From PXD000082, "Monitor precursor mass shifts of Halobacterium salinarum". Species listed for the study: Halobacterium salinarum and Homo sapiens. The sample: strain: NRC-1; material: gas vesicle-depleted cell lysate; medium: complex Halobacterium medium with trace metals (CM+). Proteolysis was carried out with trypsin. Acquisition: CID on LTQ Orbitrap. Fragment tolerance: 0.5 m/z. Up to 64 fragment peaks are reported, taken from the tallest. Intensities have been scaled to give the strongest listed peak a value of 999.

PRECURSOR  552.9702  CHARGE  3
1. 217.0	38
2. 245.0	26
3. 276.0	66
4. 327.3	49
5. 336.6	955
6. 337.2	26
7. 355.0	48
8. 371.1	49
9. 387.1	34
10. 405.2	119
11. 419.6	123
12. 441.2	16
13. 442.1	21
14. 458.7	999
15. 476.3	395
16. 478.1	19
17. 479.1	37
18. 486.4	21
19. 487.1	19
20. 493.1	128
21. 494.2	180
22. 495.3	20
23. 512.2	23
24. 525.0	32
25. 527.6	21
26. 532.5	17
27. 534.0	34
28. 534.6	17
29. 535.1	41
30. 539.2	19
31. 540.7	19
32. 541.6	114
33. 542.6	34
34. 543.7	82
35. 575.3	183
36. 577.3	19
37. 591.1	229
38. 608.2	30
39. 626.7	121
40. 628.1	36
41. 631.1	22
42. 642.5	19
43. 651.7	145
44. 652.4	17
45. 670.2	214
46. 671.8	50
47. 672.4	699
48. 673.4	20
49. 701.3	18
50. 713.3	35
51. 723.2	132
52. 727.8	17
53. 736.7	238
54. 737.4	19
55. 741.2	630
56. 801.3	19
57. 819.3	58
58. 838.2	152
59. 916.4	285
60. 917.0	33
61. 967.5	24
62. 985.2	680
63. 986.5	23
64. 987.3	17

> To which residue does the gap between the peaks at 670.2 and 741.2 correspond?
Gap: 71.0 | Match: alanine (A) | Residue mass: 71.0

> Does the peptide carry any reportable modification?
Negative.

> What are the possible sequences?
1. ALGISDLAPFPVAETR (0.99)

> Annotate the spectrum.
y2 at 276.0 | y6(2+) at 336.6 | b4 at 355.0 | b8(2+) at 371.1 | y3-H2O at 387.1 | y3 at 405.2 | b9(2+) at 419.6 | b5 at 442.1 | y8(2+) at 458.7 | y4 at 476.3 | b10(2+) at 493.1 | y9(2+) at 494.2 | b11(2+) or y10-H2O(2+) at 541.6 | y5 at 575.3 | b12(2+) at 591.1 | y11(2+) at 608.2 | b13(2+) at 626.7 | y12(2+) at 651.7 | b7 at 670.2 | y6 at 672.4 | y6 iso1 at 673.4 | b8-H2O at 723.2 | y14(2+) at 736.7 | b8 at 741.2 | y7 at 819.3 | b9 at 838.2 | y8 at 916.4 | b10-H2O at 967.5 | b10 at 985.2

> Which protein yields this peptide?
2-oxoglutarate synthase subunit KorA (korA, Q9HQJ9, Halobacterium salinarum), residues 547 to 562; the same sequence is also encoded elsewhere (other genes: 1).

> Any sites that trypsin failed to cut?
No site was missed.